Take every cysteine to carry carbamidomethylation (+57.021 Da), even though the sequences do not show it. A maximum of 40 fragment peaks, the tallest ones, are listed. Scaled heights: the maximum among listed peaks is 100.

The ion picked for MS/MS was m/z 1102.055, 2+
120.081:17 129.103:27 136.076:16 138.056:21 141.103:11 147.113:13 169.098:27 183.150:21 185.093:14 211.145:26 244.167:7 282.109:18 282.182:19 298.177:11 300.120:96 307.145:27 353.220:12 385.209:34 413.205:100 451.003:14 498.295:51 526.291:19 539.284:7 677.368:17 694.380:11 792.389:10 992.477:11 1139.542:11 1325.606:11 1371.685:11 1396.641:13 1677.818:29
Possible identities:
1. LPSDLPALAADFAEDKEICK (0.99)
Explained intensity: 91% | Bond coverage: 13 of 19 | Observed mass: 2202.095 Da
Fragment ions:
| m/z | ion |
|---|---|
| 147.113 | y1 |
| 307.145 | y2 |
| 677.368 | y5 |
| 792.389 | y6 |
| 992.477 | y8 |
| 1139.542 | y9 |
| 1325.606 | y11 |
| 1396.641 | y12 |
| 1677.818 | y15 |
| 211.145 | b2 |
| 298.177 | b3 |
| 413.205 | b4 |
| 526.291 | b5 |
| 694.380 | b7 |
| 129.103 | y1-H2O |
| 183.150 | a2 |
| 385.209 | a4 |
| 498.295 | a5 |
| 141.103 | int PA-CO |
| 169.098 | int PA |
| 185.093 | int PS |
| 282.109 | int PSD-H2O |
| 282.182 | int LPA |
| 300.120 | int PSD |
| 353.220 | int PALA |
| 539.284 | int PALAAD |
| 120.081 | imm. F |

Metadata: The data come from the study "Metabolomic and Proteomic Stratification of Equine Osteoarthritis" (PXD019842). Sample from Equus caballus. Recorded for this sample: material: synovial fluid; extract: native (no depletion). Digestion of the proteins employed trypsin. Source instrument: Q Exactive.